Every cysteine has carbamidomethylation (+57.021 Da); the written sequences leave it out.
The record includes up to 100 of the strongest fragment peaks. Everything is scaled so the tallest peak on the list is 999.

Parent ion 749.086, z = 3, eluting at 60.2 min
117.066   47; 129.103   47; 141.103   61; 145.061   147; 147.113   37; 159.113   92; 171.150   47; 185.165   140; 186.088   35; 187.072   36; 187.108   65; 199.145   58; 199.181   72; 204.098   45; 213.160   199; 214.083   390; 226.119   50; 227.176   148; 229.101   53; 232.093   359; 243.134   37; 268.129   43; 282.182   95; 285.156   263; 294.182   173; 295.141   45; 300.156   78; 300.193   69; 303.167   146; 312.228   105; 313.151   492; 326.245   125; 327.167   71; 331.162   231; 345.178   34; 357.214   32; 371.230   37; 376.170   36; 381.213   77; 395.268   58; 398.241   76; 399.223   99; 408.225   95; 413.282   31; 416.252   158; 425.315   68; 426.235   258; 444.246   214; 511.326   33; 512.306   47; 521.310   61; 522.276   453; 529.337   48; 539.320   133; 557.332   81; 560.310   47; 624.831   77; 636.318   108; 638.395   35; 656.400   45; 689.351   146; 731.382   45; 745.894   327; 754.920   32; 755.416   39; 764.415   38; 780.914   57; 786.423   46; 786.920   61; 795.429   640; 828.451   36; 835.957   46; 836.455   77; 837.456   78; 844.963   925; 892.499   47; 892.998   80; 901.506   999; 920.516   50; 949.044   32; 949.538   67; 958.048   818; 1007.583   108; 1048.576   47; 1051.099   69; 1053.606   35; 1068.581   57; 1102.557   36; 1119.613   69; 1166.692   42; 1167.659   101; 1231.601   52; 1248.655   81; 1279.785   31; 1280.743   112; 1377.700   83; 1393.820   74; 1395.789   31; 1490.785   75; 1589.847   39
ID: SGSVLLVVLEEAQRKNPMFK
How sure: secure
Other candidates: none
Calculated monoisotopic mass: 2244.2300 Da
From protein: Cobalamin binding intrinsic factor (CBLIF, P27352)
Protein positions: 339-358
Order taken from the database: S1-G2, P17-M18
Annotated peaks:
* 901.506 = y15++
* 844.963 = y14++
* 958.048 = y16++
* 795.429 = y13++
* 313.151 = b4-H2O
* 522.276 = y4
* 214.083 = b3-H2O
* 232.093 = b3
* 745.894 = y12++
* 426.235 = b5-H2O
* 331.162 = b4
* 444.246 = b5
* 213.160 = VL internal
* 294.182 = y2
* 416.252 = a5
* 227.176 = LL internal
* 145.061 = b2
* 689.351 = y11++
* 303.167 = a4
* 185.165 = VL-CO internal
* 539.320 = b6-H2O
* 326.245 = VLL internal
* 1007.583 = y17++
* 636.318 = y5
* 312.228 = LVV internal
* 282.182 = SVL-H2O internal
* 159.113 = SV-CO internal
* 1377.700 = y11
* 1248.655 = y10
* 557.332 = b6
* 892.998 = y15-NH3++
* 624.831 = y10++
* 836.455 = y14-NH3++
* 1490.785 = y12
* 199.181 = LL-CO internal
* 300.193 = SVL internal
* 1119.613 = y9
* 1051.099 = y18++
* 425.315 = VLLV internal
* 949.538 = y16-NH3++
* 187.108 = SV internal
* 786.920 = y13-NH3++
* 199.145 = VV internal
* 229.101 = PM internal
* 920.516 = y7
* 529.337 = a6
* 117.066 = a2
* 171.150 = VV-CO internal
* 560.310 = y9++
* 892.499 = y15-H2O++
* 129.103 = y1-H2O
* 1048.576 = y8
* 786.423 = y13-H2O++
* 835.957 = y14-H2O++
* 656.400 = b7
* 204.098 = a3
* 1589.847 = y13
* 764.415 = y6
* 147.113 = y1
* 243.134 = LE internal
* 376.170 = PMF internal
* 638.395 = b7-H2O
* 357.214 = GSVL internal
* 949.044 = y16-H2O++

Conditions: The sample was taken from Homo sapiens. The proteins were cleaved with trypsin. The fragments were produced by HCD.